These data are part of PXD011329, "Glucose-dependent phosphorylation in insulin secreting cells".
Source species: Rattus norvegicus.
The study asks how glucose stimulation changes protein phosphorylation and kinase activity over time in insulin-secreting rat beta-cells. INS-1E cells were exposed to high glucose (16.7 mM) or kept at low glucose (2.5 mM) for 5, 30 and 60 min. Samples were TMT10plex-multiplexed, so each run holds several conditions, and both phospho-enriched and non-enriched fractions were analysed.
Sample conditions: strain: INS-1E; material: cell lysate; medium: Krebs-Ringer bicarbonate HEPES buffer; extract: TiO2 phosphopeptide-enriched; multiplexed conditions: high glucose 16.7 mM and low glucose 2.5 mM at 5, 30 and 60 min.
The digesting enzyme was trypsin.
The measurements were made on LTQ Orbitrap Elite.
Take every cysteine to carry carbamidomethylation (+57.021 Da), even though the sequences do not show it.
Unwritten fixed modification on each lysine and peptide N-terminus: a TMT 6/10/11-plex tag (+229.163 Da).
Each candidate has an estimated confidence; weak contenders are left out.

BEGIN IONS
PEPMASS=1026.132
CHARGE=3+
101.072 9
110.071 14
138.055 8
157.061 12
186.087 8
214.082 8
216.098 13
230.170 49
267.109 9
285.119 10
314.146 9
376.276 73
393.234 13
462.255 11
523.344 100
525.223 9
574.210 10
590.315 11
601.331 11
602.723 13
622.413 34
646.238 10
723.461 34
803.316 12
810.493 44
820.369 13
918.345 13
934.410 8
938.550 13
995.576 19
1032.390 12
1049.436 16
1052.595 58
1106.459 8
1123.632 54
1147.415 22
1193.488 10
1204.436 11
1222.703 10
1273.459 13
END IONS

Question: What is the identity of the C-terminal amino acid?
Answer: K = lysine.

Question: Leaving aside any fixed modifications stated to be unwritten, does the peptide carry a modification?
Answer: Yes, namely phosphorylation on S2.

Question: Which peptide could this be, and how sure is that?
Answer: YS[+79.9663]QDDNDGSSSSGASSVAGGQSTVFK (prob. 99%)

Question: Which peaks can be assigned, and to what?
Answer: 376.28 = y1; 523.34 = y2; 622.41 = y3; 723.46 = y4; 810.49 = y5; 938.55 = y6; 995.58 = y7; 1052.60 = y8; 1123.63 = y9; 1222.70 = y10; 393.23 = b1; 803.32 = b4; 918.35 = b5; 1032.39 = b6; 1147.42 = b7; 1204.44 = b8; 462.26 = b2-H3PO4; 590.32 = b3-H3PO4; 820.37 = b5-H3PO4; 934.41 = b6-H3PO4; 1049.44 = b7-H3PO4; 1106.46 = b8-H3PO4; 1193.49 = b9-H3PO4; 1273.46 = b9-H2O; 186.09 = internal GQ; 216.10 = internal QS; 314.15 = internal AGGQ; 101.07 = imm Q; 230.17 = tag ion

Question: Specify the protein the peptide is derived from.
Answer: Similar to SUN2 (Predicted), isoform CRA_a (Sun2, A6HST7), residues 11 to 36; the same sequence is also encoded elsewhere (other genes: 1).

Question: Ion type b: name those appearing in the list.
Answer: b1, b4, b5, b6, b7 and b8.